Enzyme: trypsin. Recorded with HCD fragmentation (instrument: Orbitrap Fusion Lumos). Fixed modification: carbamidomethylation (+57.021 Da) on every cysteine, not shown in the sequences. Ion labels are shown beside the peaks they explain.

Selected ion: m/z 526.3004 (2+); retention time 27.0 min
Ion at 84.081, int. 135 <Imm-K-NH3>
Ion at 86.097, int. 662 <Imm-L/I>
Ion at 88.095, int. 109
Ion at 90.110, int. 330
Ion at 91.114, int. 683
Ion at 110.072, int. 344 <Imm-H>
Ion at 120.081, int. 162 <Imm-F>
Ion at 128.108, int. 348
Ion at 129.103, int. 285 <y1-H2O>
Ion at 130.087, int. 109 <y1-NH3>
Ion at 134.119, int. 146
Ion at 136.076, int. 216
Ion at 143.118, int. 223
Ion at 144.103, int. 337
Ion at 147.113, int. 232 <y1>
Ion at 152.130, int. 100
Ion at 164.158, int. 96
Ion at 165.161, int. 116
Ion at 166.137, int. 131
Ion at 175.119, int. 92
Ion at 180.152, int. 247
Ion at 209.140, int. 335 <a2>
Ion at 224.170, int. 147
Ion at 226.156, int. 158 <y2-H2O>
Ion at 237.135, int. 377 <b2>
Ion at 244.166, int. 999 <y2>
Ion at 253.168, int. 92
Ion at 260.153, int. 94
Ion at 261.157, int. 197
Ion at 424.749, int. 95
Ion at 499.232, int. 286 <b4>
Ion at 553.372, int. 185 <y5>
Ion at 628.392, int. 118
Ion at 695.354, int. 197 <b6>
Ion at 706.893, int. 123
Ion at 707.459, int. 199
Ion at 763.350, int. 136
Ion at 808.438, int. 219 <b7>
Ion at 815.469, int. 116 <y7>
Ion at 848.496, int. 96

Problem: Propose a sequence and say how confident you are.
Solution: HVFDPVIPK
Probability correct: 0.99

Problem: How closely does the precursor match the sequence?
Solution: Theoretical m/z 526.3004; mass error 0.0 ppm.